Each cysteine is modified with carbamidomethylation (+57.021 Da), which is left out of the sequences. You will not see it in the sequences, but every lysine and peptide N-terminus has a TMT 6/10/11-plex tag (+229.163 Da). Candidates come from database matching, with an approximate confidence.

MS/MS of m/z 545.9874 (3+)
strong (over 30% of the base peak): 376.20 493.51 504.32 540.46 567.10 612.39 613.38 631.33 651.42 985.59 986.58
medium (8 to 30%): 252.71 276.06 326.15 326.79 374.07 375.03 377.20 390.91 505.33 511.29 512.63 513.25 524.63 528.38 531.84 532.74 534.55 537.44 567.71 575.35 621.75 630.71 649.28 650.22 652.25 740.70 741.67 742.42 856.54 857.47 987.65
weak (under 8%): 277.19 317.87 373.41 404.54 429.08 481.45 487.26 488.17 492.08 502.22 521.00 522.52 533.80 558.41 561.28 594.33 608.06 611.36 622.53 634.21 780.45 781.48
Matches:
1. PALTPFEFQK	very high, 99%
Error: -2.1 ppm
Intensity explained: 56%
Bonds covered: 6 of 9
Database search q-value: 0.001
Taxon: Homo sapiens
Precursor neutral mass: 1634.940 Da
Residues the ladder does not order: P1-L3, P5-F6
Fragment annotation: 376.20 [y1] | 504.32 [y2] | 252.71 [y2²⁺] | 651.42 [y3] | 326.15 [y3²⁺] | 780.45 [y4] | 390.91 [y4²⁺] | 512.63 [y6²⁺] | 511.29 [b3] | 612.39 [b4] | 856.54 [b6] | 985.59 [b7] | 493.51 [b7²⁺] | 567.10 [b8²⁺] | 631.33 [b9²⁺] | 487.26 [y2-NH3] | 594.33 [b4-H2O] | 377.20 [y1 M+1] | 505.33 [y2 M+1] | 652.25 [y3 M+1]

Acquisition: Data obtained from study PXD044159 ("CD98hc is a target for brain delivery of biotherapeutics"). Species of origin: Homo sapiens. Brain capillaries lysed in DDM buffer, sonicated, reduced/alkylated, TCA-precipitated, LysC/trypsin digested, TMT 10-plex labelled, pooled, high-pH reversed-phase fractionated into 8 fractions; LC-MS2/MS3 on Orbitrap Fusion. Enzyme: trypsin. Tandem mass spectra were obtained on Orbitrap Fusion by means of CID fragmentation. MS2 resolution: low (0.5 m/z tolerance).